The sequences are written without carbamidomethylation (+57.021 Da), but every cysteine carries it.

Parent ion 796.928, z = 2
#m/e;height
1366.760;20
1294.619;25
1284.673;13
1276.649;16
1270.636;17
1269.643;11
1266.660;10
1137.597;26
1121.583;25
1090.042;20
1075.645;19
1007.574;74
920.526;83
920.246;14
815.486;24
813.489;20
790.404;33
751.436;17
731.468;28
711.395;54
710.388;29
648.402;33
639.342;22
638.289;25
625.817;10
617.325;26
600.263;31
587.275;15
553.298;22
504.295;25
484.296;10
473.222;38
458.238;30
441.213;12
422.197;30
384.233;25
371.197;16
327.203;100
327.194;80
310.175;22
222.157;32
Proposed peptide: NLVMQSPIAMTIFK
Confidence: 0.90
Next best: none
Formula: C72H121N17O19S2; Monoisotopic mass: 1591.8466 Da; Measured neutral mass: 1591.841 Da
Peak identities: {"310.18": "b3-17", "327.20": "b3", "441.21": "b4-17", "458.24": "b4", "639.34": "y5", "710.39": "y6", "920.53": "y8", "1007.57": "y9", "1266.66": "y11"}

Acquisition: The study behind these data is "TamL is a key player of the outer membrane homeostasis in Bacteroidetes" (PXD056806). Taxon: Flavobacterium johnsoniae. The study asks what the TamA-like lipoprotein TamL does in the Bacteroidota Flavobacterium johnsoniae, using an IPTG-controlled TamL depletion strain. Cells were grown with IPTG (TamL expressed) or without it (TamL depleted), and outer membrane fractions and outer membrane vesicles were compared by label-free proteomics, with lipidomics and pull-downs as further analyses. Experimental condition: medium: CYE medium. Proteins were subjected to digestion with trypsin. The measurements were made on timsTOF Pro.